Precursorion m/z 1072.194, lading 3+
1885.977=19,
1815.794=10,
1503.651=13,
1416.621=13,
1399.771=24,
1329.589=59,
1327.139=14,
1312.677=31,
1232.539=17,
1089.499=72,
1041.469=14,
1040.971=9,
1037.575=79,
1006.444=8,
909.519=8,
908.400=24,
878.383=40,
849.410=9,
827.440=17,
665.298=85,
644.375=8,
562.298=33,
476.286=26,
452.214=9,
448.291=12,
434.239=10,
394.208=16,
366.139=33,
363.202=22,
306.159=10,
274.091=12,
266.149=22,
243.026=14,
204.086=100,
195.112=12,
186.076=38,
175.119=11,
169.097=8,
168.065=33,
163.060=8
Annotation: 169.097: internal-PA | 175.119: y1 | 195.112: internal-PP | 266.149: internal-PPA | 306.159: y2 | 363.202: internal-PPAP | 394.208: b5 | 434.239: internal-PPAPA | 452.214: internal-PPEQ | 476.286: internal-PPAPI | 562.298: b7 | 665.298: y11^2+ | 827.440: b10 | 878.383: y7 | 908.400: y16^2+ | 1006.444: y8 | 1037.575: b12 | 1040.971: y19^2+ | 1041.469: y19^2+ isotope | 1089.499: y20^2+ | 1232.539: y10 | 1327.139: y25^2+ | 1329.589: y11 | 1399.771: b16 | 1416.621: y12 | 1503.651: y13 | 1815.794: y16 | 1885.977: b21
Interpretation: AGPPAPAPPAPIPPPAPSQSSPPEQPQSMEMR - 90%
Chemical formula: C141H220N38O44S2
Calculated monoisotopic mass: 3213.5587 Da

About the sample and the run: Proteolysis: trypsin. Dissociation method: HCD.